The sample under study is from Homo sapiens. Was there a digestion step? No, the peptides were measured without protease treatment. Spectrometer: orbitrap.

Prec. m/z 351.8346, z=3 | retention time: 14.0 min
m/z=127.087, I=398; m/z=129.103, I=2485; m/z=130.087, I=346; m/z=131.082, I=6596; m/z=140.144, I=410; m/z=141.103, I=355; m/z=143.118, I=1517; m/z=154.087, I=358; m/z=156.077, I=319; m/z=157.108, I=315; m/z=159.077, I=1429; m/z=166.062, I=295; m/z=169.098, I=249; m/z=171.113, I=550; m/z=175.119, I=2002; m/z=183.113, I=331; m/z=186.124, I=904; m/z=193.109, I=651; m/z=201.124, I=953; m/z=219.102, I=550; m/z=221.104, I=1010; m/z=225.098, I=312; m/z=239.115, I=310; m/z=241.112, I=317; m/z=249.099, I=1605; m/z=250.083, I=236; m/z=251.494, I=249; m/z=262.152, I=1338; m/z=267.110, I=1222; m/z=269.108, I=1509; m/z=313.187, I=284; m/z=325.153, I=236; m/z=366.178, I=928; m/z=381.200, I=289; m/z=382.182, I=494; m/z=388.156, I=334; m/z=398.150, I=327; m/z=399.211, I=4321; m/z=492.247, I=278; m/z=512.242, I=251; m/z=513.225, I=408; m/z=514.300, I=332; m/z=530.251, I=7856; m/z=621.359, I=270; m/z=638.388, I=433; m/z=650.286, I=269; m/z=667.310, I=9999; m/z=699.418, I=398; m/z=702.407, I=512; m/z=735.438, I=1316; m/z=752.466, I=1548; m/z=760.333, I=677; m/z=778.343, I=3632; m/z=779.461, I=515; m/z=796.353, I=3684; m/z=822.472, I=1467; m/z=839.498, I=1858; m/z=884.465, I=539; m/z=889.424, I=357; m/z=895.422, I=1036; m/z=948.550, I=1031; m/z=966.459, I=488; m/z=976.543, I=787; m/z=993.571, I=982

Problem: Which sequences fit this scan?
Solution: SAVEHMHSR, probability 99%

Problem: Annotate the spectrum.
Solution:
131.082,a2+
143.118,int AV-CO
157.108,y1-H2O+
159.077,b2+
171.113,int AV
175.119,y1+
225.098,int HS
239.115,int EH-CO
241.112,int HM-CO
249.099,int EH-H2O
262.152,y2+
267.110,int EH
269.108,int HM
325.153,y5-H2O++
366.178,int VEH
381.200,y3-H2O+
382.182,y3-NH3+
398.150,int EHM
399.211,y3+
512.242,y4-H2O+
513.225,y4-NH3+
530.251,y4+
650.286,y5-NH3+
667.310,y5+
778.343,y6-H2O+
796.353,y6+
895.422,y7+
966.459,y8+

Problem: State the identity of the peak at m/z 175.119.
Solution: mz=175.119; ion=y1+; description=the last residue (R), charge 1+

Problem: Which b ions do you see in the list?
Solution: b2.